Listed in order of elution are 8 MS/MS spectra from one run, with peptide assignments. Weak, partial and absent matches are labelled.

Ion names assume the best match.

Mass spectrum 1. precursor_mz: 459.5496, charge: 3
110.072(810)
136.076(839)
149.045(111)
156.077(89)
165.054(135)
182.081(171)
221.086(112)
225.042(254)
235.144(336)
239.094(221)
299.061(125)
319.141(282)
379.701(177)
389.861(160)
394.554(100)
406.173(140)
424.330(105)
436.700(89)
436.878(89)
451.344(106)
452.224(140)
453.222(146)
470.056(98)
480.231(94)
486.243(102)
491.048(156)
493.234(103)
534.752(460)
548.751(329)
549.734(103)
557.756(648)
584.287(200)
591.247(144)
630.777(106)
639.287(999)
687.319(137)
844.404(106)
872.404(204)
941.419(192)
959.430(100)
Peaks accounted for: 182.081 (y1), 319.141 (y2), 406.173 (y3), 591.247 (y5), 493.234 (y8++), 557.756 (y9++), 639.287 (y10++), 486.243 (b8++), 548.751 (y9-H2O++), 630.777 (y10-NH3++), 235.144 (a2), 110.072 (immonium H), 136.076 (immonium Y)
Call: VYERTHGQSHY [0.99]
Precursor error: +0.0 ppm | Bond coverage: 7 of 10 | Source protein: Protamine-2 (PRM2, P04554)

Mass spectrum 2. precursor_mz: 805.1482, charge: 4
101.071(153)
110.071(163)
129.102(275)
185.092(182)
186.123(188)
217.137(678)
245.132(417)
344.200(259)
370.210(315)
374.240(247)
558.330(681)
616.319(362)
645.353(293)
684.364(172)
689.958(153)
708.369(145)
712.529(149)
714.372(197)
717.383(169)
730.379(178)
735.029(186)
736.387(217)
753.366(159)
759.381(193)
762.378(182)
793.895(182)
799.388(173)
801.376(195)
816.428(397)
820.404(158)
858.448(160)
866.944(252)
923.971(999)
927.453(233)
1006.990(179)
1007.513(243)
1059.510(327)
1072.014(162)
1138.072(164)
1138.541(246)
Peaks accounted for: 374.240 (y4), 558.330 (y6), 645.353 (y7), 816.428 (y9), 1059.510 (y11), 245.132 (b2), 344.200 (b3), 866.944 (b16++), 923.971 (b17++), 616.319 (b17+++), 801.376 (b22+++), 820.404 (b23+++), 799.388 (y9-NH3), 927.453 (y10-NH3), 793.895 (b15-H2O++), 1006.990 (b19-H2O++), 1007.513 (b19-NH3++), 217.137 (a2), 185.092 (PS internal), 186.123 (KG internal), 370.210 (PSGK internal), 101.071 (immonium Q), 110.071 (immonium H)
Call: MIVIHHKGGQAHHGTQNPSQDQGNSPSGKGL [0.90]
Precursor error: +1.3 ppm | Bond coverage: 10 of 30 | Source protein: Semenogelin-2 (SEMG2, Q02383)

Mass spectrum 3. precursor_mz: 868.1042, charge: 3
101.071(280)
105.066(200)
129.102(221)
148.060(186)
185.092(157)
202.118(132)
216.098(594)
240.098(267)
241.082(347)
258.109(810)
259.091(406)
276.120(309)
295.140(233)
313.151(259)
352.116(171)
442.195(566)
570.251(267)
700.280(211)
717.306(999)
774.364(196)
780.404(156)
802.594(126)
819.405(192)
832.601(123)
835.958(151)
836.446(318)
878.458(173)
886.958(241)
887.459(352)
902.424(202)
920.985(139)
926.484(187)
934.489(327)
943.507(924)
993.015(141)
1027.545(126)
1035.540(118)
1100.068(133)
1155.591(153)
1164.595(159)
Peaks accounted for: 148.060 (y1), 276.120 (y2), 717.306 (y6), 216.098 (b2), 774.364 (b7), 902.424 (b8), 836.446 (b15++), 886.958 (b16++), 943.507 (b17++), 1035.540 (b19++), 258.109 (y2-H2O), 259.091 (y2-NH3), 700.280 (y6-NH3), 878.458 (b16-NH3++), 934.489 (b17-H2O++), 1155.591 (b21-NH3++), 185.092 (PS internal), 295.140 (PSQ-H2O internal), 313.151 (PSQ internal), 442.195 (PSQE internal), 570.251 (PSQEQ internal), 101.071 (immonium Q), 887.459 (b16++ M+1)
Call: SQTEEKAQGKSQKQITIPSQEQE [0.90]
Precursor error: +1.0 ppm | Bond coverage: 9 of 22 | Source protein: Semenogelin-1 (SEMG1, P04279)

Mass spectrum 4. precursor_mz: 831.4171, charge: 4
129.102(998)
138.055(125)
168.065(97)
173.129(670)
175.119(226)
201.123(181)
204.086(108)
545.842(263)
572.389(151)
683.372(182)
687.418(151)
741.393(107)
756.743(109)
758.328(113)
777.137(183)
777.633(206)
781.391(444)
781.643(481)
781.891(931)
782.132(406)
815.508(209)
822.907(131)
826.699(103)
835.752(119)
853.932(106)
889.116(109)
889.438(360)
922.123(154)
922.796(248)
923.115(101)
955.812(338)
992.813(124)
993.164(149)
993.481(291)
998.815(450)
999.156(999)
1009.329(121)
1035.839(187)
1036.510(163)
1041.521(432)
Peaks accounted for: 175.119 (y1), 572.389 (y5), 687.418 (y6), 815.508 (y7), 545.842 (y9++), 683.372 (y11++), 853.932 (y14++), 835.752 (y21+++), 889.116 (y22+++), 922.123 (y23+++), 955.812 (y24+++), 998.815 (y25+++), 1041.521 (y26+++), 781.391 (y26++++), 201.123 (b2), 173.129 (a2), 781.643 (y26++++ M+1), 781.891 (y26++++ M+2), 999.156 (y25+++ M+1)
Call: TVKETVC[Carbamidomethyl]PRTTQQSPEDC[Carbamidomethyl]DFKKDGLVKR [0.90]
Precursor error: -1.6 ppm | Bond coverage: 13 of 27 | Source protein: Cathelicidin antimicrobial peptide (CAMP, P49913)

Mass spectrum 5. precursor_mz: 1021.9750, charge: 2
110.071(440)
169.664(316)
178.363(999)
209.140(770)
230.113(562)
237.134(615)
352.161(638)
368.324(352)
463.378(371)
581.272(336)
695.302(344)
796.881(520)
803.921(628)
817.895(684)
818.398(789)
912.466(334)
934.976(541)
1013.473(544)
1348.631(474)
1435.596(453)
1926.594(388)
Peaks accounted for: 1348.631 (y10), 237.134 (b2), 352.161 (b3), 695.302 (b6), 209.140 (a2), 1013.473 (prec-NH3++), 110.071 (immonium H)
Call: HVDIN[Deamidated]DHDWTRKSQQY [0.35] / HVDINDHDWTRKSQQY at M+1 [0.20]

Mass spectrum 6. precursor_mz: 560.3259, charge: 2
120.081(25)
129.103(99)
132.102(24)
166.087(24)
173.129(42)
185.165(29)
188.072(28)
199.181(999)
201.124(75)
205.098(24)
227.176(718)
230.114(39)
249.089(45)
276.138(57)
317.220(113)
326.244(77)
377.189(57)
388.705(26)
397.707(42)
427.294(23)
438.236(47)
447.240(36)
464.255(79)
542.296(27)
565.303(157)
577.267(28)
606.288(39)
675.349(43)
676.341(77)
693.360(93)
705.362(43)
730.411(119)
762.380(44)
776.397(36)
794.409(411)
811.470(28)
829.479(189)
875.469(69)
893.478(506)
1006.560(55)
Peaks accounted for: 132.102 (y1), 317.220 (y3), 464.255 (y4), 565.303 (y5), 693.360 (y6), 794.409 (y7), 397.707 (y7++), 893.478 (y8), 447.240 (y8++), 1006.560 (y9), 227.176 (b2), 326.244 (b3), 427.294 (b4), 675.349 (y6-H2O), 676.341 (y6-NH3), 730.411 (y7-CH4SO), 776.397 (y7-H2O), 388.705 (y7-H2O++), 829.479 (y8-CH4SO), 875.469 (y8-H2O), 438.236 (y8-H2O++), 199.181 (a2), 173.129 (VT-CO internal), 201.124 (VT internal), 230.114 (TQ internal), 249.089 (TM[Oxidation] internal), 276.138 (M[Oxidation]K internal), 377.189 (TM[Oxidation]K internal)
Call: LIVTQTM[Oxidation]KGL [0.99]
Precursor error: +0.3 ppm | Bond coverage: 8 of 9 | Source protein: Beta-lactoglobulin (LGB, P02754)

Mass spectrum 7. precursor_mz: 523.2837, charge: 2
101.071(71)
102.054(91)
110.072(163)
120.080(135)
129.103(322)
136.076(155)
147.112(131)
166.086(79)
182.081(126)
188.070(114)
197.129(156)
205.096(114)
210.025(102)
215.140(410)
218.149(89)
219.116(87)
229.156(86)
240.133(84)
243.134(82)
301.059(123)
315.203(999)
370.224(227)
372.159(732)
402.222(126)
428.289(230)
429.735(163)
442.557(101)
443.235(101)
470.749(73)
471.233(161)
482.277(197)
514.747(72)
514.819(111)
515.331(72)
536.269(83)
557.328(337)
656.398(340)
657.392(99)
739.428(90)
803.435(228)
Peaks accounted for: 147.112 (y1), 218.149 (y2), 315.203 (y3), 428.289 (y4), 557.328 (y5), 656.398 (y6), 803.435 (y7), 402.222 (y7++), 243.134 (b2), 129.103 (y1-H2O), 370.224 (y7-CH4SO++), 372.159 (b3-H2O), 471.233 (b4-H2O), 102.054 (a1), 215.140 (a2)
Call: EIM[Oxidation]VEIPAK [0.99]
Precursor error: +0.3 ppm | Bond coverage: 7 of 8

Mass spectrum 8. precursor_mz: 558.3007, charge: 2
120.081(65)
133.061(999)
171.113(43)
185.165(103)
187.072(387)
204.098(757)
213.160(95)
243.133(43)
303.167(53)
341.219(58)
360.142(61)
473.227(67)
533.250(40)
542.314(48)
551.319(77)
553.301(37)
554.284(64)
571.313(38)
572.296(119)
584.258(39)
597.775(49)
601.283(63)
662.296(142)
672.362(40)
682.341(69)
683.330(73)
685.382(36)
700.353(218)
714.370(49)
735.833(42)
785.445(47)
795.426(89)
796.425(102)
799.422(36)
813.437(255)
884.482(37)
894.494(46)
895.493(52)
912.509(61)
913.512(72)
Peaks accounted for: 133.061 (y1), 204.098 (y2), 303.167 (y3), 213.160 (b2), 341.219 (b3), 571.313 (b5), 700.353 (b6), 813.437 (b7), 912.509 (b8), 187.072 (y2-NH3), 553.301 (b5-H2O), 554.284 (b5-NH3), 682.341 (b6-H2O), 683.330 (b6-NH3), 795.426 (b7-H2O), 894.494 (b8-H2O), 185.165 (a2), 672.362 (a6), 785.445 (a7), 171.113 (VA internal), 243.133 (EL internal), 360.142 (TEE internal), 473.227 (TEEL internal), 895.493 (b8-H2O M+1)
Call: VLQTEELVAN [0.99]
Precursor error: -0.1 ppm | Bond coverage: 7 of 9 | Source protein: Semenogelin-1 (SEMG1, P04279)

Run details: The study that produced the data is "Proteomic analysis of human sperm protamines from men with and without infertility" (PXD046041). The specimen is from Homo sapiens. Recorded for this sample: material: sperm; extract: acid-extracted protamines, gel bands of protamine 1 and 2. Peptides were generated by digestion with chymotrypsin. Acquired on Orbitrap Fusion Lumos.